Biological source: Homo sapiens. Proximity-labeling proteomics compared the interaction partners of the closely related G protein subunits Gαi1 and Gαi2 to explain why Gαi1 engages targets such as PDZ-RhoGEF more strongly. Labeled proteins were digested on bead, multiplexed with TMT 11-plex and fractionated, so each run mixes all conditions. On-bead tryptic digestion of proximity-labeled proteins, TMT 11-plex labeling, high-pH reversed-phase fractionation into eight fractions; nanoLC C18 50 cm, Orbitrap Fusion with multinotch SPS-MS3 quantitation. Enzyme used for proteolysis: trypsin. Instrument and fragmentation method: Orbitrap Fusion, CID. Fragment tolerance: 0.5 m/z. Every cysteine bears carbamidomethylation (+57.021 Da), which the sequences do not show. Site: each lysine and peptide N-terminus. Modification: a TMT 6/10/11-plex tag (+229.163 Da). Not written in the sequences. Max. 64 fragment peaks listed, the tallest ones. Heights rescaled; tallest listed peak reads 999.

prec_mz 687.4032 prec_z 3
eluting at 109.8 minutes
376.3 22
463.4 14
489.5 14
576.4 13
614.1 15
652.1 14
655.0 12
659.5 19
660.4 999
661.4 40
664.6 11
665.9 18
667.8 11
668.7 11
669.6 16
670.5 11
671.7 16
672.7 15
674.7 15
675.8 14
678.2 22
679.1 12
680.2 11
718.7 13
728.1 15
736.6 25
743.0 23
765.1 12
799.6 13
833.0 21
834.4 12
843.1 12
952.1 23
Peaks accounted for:
ion	m/z
y1	376.3
b7(2+)	678.2
b8(2+)	743.0
ID: KSIFYEEELSK (confidence 90%)
Mods: only the fixed ones
Elemental formula: C87[13C]12H157N16[15N]3O27
Calculated mass: 2059.1810 Da
Precursor error: +3.3 ppm
Matched intensity: 4%
Cleavages seen: 3 of 10
Protein: Serine/threonine-protein kinase MRCK alpha (CDC42BPA, Q5VT25)
Protein's organism: Homo sapiens
Residues the ladder does not order: K1-E7, L9-S10